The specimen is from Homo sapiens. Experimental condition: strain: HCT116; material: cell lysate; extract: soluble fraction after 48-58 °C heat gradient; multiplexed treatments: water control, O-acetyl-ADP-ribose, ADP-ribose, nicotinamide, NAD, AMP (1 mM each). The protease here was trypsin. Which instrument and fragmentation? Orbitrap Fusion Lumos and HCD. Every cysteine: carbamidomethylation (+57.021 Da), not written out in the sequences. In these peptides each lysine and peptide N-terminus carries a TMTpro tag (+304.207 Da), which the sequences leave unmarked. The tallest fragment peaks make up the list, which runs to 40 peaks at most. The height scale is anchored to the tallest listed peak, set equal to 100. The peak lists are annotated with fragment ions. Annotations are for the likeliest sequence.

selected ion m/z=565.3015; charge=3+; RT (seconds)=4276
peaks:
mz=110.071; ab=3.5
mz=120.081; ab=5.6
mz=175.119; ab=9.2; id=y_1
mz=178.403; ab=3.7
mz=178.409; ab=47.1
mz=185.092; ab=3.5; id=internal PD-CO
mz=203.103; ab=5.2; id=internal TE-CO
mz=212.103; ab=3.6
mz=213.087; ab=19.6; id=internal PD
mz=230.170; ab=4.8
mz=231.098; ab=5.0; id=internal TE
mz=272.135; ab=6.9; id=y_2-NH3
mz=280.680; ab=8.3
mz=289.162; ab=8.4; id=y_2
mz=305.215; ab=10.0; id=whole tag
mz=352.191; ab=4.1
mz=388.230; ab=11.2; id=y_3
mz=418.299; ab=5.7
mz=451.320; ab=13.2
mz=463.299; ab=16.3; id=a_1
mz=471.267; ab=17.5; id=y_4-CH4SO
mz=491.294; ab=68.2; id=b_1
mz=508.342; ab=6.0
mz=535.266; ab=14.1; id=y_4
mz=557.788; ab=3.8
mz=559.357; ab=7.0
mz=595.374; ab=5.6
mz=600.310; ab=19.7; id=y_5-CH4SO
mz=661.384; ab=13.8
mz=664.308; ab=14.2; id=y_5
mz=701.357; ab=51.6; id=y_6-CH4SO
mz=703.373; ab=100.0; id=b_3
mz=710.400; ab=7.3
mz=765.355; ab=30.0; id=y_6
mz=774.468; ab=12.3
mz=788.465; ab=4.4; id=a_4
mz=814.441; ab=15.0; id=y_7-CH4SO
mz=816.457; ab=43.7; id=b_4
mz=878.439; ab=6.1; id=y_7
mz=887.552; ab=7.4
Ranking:
1. WPDLLTEM(+15.99)VNR	very high, 99%
Mods: oxidation on M8
Monoisotopic mass: 1692.8830 Da
Precursor mass error: -0.2 ppm
Cleavages seen: 9 of 10
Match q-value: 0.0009
Protein: Exportin-2 (CSE1L, P55060)
Residues: 127-137
Organism: Homo sapiens
Residues whose order the peaks leave open: P2-D3